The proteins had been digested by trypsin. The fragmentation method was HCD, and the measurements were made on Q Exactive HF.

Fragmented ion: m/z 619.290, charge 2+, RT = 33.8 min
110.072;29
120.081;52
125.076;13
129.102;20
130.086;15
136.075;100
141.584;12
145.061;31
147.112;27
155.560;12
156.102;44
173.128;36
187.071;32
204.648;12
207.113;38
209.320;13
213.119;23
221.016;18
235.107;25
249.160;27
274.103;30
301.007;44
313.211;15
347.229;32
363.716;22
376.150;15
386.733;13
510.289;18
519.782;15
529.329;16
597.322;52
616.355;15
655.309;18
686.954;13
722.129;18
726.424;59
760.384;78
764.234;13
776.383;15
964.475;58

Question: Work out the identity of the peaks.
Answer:
120.081  imm(F)
129.102  y1-H2O
130.086  y1-NH3
136.075  imm(Y)
145.061  b2
147.112  y1
187.071  internal GE
274.103  b3
347.229  y2
510.289  y3
597.322  y4
760.384  y5
964.475  y7

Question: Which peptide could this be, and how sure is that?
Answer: SGEGFYSYK(+72.02)K (0.90)

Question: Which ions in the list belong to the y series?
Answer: y1, y2, y3, y4, y5 and y7.

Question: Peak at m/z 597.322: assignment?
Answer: The peak at m/z 597.322 is y4: the last 4 residues (SYKK), charge 1+.

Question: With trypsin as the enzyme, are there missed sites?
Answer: No site was missed.